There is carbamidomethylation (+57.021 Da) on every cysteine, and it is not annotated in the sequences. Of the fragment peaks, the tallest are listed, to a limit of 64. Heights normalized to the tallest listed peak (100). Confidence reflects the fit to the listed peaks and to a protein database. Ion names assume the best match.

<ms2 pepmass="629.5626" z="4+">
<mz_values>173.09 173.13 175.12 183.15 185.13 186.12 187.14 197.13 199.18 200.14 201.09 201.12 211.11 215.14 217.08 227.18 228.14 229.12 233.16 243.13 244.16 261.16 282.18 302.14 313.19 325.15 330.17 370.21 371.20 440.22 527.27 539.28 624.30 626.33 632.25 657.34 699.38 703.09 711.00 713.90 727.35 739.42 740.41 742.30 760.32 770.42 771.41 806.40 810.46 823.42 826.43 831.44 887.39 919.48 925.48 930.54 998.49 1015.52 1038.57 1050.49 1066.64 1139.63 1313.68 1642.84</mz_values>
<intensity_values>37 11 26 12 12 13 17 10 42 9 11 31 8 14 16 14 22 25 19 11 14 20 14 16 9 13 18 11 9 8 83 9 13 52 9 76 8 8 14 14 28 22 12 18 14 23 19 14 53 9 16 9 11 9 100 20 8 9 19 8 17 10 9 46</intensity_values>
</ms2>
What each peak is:
  173.09 b2
  173.13 internal IS-CO
  175.12 y1
  185.13 internal AL
  187.14 internal LT-CO
  197.13 internal LT-H2O
  201.09 internal AE
  201.12 internal IS
  215.14 internal LT
  217.08 internal TD
  229.12 internal DI
  302.14 b3
  330.17 internal LTD
  370.21 y6++
  527.27 y4
  626.33 y5
  632.25 b6
  657.34 y12++
  713.90 y13++
  739.42 y6
  742.30 b7-H2O
  760.32 b7
  771.41 y14++
  810.46 y7
  925.48 y8
  1038.57 y9
  1139.63 y10
  1313.68 y12
  1642.84 y15
Top hit: TAEDSQQLTDISSTLDALVSQHR 99%
Modified residues: none | Theoretical neutral mass: 2514.2198 Da | Explained intensity: 62% | Cleavages seen: 16 of 22 | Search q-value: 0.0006 | Protein: Cytoskeleton-associated protein 4 (ckap4, Q6NW47) | Residues: 333-355

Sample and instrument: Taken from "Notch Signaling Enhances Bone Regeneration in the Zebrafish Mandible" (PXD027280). Sample species: Danio rerio. Digested with trypsin. The data come from Q Exactive HF. Multiply charged fragments may be listed at their singly charged m/z, since the data were charge-deconvoluted.